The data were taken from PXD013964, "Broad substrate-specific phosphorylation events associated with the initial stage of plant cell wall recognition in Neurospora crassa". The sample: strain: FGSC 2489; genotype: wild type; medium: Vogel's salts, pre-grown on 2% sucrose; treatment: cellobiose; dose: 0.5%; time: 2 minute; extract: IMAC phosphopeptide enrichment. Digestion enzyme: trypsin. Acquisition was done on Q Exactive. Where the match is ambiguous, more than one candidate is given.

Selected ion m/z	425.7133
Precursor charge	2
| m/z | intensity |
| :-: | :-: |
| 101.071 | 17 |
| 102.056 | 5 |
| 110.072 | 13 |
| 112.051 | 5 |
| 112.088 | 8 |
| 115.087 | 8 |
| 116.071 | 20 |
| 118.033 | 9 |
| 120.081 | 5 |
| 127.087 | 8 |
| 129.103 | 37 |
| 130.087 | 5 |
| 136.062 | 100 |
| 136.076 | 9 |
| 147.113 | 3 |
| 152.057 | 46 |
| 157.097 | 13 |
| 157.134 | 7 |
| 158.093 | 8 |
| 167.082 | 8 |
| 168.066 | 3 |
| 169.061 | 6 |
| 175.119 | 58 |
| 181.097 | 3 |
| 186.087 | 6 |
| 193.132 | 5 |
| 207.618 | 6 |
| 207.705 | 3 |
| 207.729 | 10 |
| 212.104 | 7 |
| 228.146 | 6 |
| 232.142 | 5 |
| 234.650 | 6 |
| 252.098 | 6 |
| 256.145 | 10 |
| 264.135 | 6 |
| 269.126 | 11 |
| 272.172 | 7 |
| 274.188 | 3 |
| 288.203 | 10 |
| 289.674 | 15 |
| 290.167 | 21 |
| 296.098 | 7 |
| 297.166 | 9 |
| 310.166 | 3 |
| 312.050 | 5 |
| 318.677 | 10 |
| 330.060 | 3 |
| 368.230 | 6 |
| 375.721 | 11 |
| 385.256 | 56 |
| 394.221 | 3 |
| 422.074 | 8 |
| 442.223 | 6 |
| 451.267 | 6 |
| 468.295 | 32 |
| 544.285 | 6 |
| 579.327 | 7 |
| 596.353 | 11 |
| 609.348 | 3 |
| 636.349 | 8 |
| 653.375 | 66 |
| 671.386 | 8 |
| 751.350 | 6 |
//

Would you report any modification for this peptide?
Yes, list phosphorylation on T4.

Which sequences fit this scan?
VGQT[+79.9663]PLR [99%]

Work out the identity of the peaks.
y1 at 175.119, y2 at 288.203, y3 at 385.256, y6 at 751.350, b2 at 157.097, y1-NH3 at 158.093, y3-NH3 at 368.230, y4-H3PO4 at 468.295, y4-H3PO4^2 at 234.650, y5-H3PO4 at 596.353, y6-H3PO4 at 653.375, a2 at 129.103, immonium Q at 101.071, immonium R-NH3 at 112.088

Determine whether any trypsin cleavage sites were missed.
No.

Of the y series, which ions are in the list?
y1, y2, y3 and y6.

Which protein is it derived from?
Pre-mRNA-splicing factor cef-1 (cef-1, Q7SAF6), residues 440 to 446.